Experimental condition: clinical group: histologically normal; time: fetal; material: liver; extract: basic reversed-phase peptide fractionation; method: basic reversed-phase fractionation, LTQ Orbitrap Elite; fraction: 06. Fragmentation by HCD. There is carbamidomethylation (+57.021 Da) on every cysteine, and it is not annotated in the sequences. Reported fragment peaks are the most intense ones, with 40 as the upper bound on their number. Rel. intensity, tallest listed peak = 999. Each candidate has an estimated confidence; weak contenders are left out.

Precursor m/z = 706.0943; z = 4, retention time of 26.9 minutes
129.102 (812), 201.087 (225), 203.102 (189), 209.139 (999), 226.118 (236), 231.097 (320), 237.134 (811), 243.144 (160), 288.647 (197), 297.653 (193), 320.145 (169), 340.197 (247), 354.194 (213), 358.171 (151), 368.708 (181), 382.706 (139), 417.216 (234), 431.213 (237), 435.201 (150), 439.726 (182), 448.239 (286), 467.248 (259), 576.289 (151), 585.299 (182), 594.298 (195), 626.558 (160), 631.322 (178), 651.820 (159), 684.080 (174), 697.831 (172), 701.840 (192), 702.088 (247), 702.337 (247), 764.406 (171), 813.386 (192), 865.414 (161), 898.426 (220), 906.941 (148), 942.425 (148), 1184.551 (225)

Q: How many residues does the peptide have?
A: The peptide is 24 residues long.

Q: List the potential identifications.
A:
* HVNKDLGNMEENKKLEENNHKTEA	confident, 99%

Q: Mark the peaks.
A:
a2 209.139
b2 237.134
internal TE 231.097
y4 448.239
parent-NH3++++ isotope 702.088
parent-NH3++++ 2nd isotope 702.337
y4-NH3 431.213
y2-H2O 201.087
y10 1184.551
y15-NH3++ 898.426
b6++ 354.194
b5-H2O++ 288.647
b5 594.298
b5++ 297.653
parent-NH3++++ 701.840
y7 813.386
internal TE-CO 203.102
y5 585.299
b8++ 439.726
b7 764.406
y3 320.145
internal NK 243.144
b5-H2O 576.289
internal NKD 358.171
y15++ 906.941
y8 942.425
b7++ 382.706